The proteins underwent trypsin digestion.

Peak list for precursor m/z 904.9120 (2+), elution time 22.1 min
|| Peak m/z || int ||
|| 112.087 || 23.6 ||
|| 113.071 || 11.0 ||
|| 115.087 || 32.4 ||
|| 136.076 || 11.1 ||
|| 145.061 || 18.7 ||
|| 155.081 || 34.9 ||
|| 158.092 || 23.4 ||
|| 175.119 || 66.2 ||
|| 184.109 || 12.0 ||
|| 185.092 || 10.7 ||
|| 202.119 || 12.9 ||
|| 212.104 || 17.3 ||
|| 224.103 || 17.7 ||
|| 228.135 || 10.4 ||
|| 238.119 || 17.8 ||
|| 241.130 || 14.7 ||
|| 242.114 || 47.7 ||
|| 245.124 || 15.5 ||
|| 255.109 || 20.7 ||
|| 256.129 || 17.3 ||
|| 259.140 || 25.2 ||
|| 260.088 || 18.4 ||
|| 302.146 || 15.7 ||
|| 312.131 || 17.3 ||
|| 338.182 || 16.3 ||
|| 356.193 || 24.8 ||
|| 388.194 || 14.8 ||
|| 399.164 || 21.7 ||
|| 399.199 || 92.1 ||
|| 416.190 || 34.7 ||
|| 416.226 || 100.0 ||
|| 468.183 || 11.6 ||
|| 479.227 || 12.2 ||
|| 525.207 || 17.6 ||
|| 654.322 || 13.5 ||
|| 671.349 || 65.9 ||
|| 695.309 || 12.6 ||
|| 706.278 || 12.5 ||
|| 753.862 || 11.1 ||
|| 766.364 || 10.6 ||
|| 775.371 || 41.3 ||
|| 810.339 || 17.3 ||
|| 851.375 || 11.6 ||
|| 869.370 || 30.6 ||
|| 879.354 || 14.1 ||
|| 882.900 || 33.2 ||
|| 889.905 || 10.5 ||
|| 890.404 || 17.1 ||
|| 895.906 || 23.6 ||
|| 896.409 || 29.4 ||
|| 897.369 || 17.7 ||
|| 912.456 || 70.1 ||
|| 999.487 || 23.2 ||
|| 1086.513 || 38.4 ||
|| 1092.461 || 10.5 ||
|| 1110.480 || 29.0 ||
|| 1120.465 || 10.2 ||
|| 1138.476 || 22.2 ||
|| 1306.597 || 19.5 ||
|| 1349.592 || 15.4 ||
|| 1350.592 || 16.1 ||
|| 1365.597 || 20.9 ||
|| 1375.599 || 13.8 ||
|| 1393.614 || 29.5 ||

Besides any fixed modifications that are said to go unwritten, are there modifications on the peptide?
The answer is no.

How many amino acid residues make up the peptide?
The peptide is 19 residues long.

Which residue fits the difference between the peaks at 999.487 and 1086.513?
The residue matching the gap of 87.026 is serine (S), residue mass 87.032.

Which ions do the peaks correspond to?
175.119 -> y1, 416.226 -> y4, 671.349 -> y7, 912.456 -> y10, 999.487 -> y11, 1086.513 -> y12, 1306.597 -> y14, 775.371 -> y16^2, 145.061 -> b2, 260.088 -> b3, 416.190 -> b4, 810.339 -> b8, 897.369 -> b9, 1138.476 -> b12, 158.092 -> y1-17, 245.124 -> y2-17, 302.146 -> y3-17, 399.199 -> y4-17, 654.322 -> y7-17, 766.364 -> y16-18^2, 399.164 -> b4-17, 706.278 -> b7-17, 879.354 -> b9-18, 1120.465 -> b12-18, 1375.599 -> b15-18, 388.194 -> a4, 869.370 -> a9, 1110.480 -> a12, 895.906 -> prec-18^2, 155.081 -> internal PG, 185.092 -> internal SP, 224.103 -> internal SPG-18, 238.119 -> internal PGT-18, 242.114 -> internal SPG, 256.129 -> internal PGT, 112.087 -> immonium R-17, 136.076 -> immonium Y, 896.409 -> prec-18^2 13C

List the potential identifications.
SGDRSGYSSPGSPGTPGSR (0.99)

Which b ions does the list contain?
b2, b3, b4, b8, b9 and b12.

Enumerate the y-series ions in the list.
y1, y4, y7, y10, y11, y12, y14 and y16.

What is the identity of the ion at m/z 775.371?
What appears at m/z 775.371 is y16^2, namely the last 16 residues (RSGYSSPGSPGTPGSR), charge 2+.